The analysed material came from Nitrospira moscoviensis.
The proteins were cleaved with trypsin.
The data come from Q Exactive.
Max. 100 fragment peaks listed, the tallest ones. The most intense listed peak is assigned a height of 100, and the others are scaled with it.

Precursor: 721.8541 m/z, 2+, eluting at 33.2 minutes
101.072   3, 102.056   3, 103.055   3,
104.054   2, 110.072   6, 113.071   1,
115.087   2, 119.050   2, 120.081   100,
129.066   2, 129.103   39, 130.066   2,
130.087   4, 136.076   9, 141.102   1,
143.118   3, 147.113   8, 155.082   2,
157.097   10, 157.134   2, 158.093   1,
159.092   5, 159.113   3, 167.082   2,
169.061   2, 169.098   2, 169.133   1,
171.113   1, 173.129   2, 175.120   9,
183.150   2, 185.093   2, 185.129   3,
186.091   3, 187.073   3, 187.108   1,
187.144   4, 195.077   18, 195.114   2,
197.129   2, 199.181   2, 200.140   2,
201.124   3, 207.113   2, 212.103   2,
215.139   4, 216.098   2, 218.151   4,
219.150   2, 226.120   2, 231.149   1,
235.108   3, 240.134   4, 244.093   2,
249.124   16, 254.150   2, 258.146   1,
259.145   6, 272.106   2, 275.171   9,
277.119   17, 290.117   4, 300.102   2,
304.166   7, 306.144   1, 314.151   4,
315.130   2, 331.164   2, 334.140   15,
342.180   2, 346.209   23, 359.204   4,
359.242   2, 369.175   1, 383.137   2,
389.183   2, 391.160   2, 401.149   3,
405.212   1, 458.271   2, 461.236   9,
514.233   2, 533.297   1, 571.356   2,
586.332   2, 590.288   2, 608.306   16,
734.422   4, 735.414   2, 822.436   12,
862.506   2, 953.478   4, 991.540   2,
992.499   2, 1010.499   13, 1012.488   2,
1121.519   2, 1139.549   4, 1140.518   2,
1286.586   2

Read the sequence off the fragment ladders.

Neutral mass 1441.694 Da (precursor m/z 721.8541, 2+).

y ladder (C-terminus first), start = water + proton (19.018):
y1 147.113: +128.095 = K
y2 218.151: +71.038 = A
y3 275.171: +57.020 = G
y4 346.209: +71.038 = A
y5 461.236: +115.027 = D
y6 608.306: +147.070 = F
y8 822.436: +214.130 = a gap that could be L/I + T
y9 953.478: +131.042 = M
y10 1010.499: +57.021 = G
y11 1139.549: +129.050 = E
From: last y ion; to: whole peptide (MH+); difference: 303.15 = a gap that could be F + R, or M(+15.99) + R

Series: b; read from: N-terminus; start: a proton (1.007):
b? 157.097: +156.090 = a gap that could be R, or G + V
b? 304.166: +147.069 = F

These singly charged ions give only part of the sequence: <gap 156.090>FEGM<gap 214.130>FDAGAK.

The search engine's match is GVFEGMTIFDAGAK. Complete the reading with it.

156.090: GV, 156.090 by calculation
214.130: TI, 214.132 by calculation
Its calculated mass is 1441.691 Da, and the precursor gives 1441.694.

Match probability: 0.99
Interpreted peaks:
y1	147.11
y2	218.15
y3	275.17
y4	346.21
y5	461.24
y6	608.31
y8	822.44
y9	953.48
y10	1010.50
y11	1139.55
b2	157.10
b3	304.17
y1-NH3	130.09
y2-H2O	200.14
y2-NH3	201.12
y3-NH3	258.15
a2	129.10
int(AG-CO)	101.07
int(AG)	129.07
int(EG-H2O)	169.06
int(EG)	187.07
int(TI-CO)	187.14
int(TI-H2O)	197.13
int(TI)	215.14
int(DAG)	244.09
int(FE-CO)	249.12
int(GMT-H2O)	272.11
int(FE)	277.12
int(GMT)	290.12
int(DAGA)	315.13
int(FEG)	334.14
int(FDAG)	391.16
imm. E	102.06
imm. M	104.05
imm. F	120.08